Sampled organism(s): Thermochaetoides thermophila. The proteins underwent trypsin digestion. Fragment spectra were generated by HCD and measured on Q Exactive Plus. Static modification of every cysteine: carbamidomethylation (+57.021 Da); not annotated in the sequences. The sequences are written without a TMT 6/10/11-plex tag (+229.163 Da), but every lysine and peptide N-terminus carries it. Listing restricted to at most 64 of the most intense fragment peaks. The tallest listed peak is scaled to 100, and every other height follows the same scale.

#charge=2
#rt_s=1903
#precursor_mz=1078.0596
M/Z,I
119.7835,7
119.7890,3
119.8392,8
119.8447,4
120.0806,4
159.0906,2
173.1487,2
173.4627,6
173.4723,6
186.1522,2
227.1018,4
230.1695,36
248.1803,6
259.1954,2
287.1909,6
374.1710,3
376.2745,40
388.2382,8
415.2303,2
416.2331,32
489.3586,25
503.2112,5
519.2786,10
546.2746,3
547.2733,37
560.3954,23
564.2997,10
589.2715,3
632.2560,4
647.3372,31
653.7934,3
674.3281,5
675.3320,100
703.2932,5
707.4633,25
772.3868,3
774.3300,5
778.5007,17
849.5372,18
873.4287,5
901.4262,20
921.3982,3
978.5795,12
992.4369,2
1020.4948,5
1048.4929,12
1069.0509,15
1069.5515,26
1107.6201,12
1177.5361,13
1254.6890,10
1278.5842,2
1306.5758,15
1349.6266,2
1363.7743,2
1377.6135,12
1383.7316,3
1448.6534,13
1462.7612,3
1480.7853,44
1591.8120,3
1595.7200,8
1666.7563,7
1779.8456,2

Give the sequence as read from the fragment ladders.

Neutral mass 2154.105 Da (precursor m/z 1078.0596, 2+).

Take water plus a proton (19.018) as the start and read the y series from the C-terminus:
y1 376.2745: +357.2567 = K(+229.16)
y2 489.3586: +113.0841 = L/I
y3 560.3954: +71.0368 = A
y4 707.4633: +147.0679 = F
y5 778.5007: +71.0374 = A
y6 849.5372: +71.0365 = A
y7 978.5795: +129.0423 = E
y8 1107.6201: +129.0406 = E
y9 1254.6890: +147.0689 = F
y10 1383.7316: +129.0426 = E
y11 1480.7853: +97.0537 = P
Step from the last y ion to MH+: 674.33 = a gap of unknown composition

Take a proton (1.007) as the start and read the b series from the N-terminus:
b1 287.1909: +286.1836 = G with the terminal +229.16
b2 416.2331: +129.0422 = E
b3 547.2733: +131.0402 = M
b4 675.3320: +128.0587 = Q
b5 772.3868: +97.0548 = P
b6 901.4262: +129.0394 = E
b7 1048.4929: +147.0667 = F
b8 1177.5361: +129.0432 = E
b9 1306.5758: +129.0397 = E
b10 1377.6135: +71.0377 = A
b11 1448.6534: +71.0399 = A
b12 1595.7200: +147.0666 = F
b13 1666.7563: +71.0363 = A
b14 1779.8456: +113.0893 = L/I
From the final b ion to the whole peptide (MH+ minus water): 357.26 = K(+229.16)

Match = GEMQPEFEEAAFALK, mass (calc.) = 2154.107 Da. These steps cannot tell L from I.

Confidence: 99%
Fragment matches: {"y1": 376.2745, "y2": 489.3586, "y3": 560.3954, "y4": 707.4633, "y5": 778.5007, "y6": 849.5372, "y7": 978.5795, "y8": 1107.6201, "y9": 1254.6890, "y10": 1383.7316, "y11": 1480.7853, "b1": 287.1909, "b2": 416.2331, "b3": 547.2733, "b4": 675.3320, "b5": 772.3868, "b6": 901.4262, "b7": 1048.4929, "b8": 1177.5361, "b9": 1306.5758, "b10": 1377.6135, "b11": 1448.6534, "b12": 1595.7200, "b13": 1666.7563, "b14": 1779.8456, "y11-H2O": 1462.7612, "y12-NH3": 1591.8120, "a1": 259.1954, "a2": 388.2382, "a3": 519.2786, "a4": 647.3372, "a6": 873.4287, "a7": 1020.4948, "a9": 1278.5842, "a10": 1349.6266, "precursor-H2O^2+": 1069.0509, "precursor-NH3^2+": 1069.5515, "PE internal": 227.1018, "PEF internal": 374.1710, "PEFE internal": 503.2112, "PEFEE internal": 632.2560, "PEFEEA internal": 703.2932, "imm F": 120.0806, "whole tag": 230.1695}